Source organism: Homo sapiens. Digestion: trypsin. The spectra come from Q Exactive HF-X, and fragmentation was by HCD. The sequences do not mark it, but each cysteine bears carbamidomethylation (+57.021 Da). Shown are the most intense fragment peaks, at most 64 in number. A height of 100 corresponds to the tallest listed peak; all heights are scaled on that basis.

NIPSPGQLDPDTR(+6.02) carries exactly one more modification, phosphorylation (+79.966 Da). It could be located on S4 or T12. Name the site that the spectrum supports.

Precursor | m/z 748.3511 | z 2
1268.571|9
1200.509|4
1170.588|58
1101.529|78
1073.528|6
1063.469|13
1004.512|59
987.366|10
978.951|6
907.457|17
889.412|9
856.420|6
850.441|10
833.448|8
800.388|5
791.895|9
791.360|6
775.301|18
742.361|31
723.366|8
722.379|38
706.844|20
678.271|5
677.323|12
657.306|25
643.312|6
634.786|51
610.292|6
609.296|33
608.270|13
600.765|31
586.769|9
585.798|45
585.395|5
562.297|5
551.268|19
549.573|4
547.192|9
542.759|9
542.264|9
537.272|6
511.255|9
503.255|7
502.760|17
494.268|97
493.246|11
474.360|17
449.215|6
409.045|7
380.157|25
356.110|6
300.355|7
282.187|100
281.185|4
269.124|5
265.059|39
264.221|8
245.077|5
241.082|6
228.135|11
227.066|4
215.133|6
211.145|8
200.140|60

The peptide is NIPS(+79.97)PGQLDPDTR(+6.02), with the modification on S4. S4, not T12, is consistent with y2 at 282.187, y4 at 494.268 and y9 at 1004.512.

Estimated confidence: 99%
Peak assignments:
| m/z | ion |
|---|---|
| 282.187 | y2 |
| 494.268 | y4 |
| 200.140 | a2 |
| 1004.512 | y9 |
| 1170.588 | y11-98 |
| 634.786 | y11(2+) |
| 585.798 | y11-98(2+) |
| 265.059 | int(PS(+79.97)) |
| 722.379 | y6 |
| 609.296 | y5 |
| 907.457 | y8 |
| 502.760 | y9(2+) |
| 228.135 | b2 |
| 850.441 | y7 |
| 547.192 | int(PS(+79.97)PGQ) |
| 511.255 | int(PGQLD) |
| 1268.571 | y11 |
| 211.145 | int(IP) |
| 537.272 | y10-98(2+) |
| 1073.528 | y10-98 |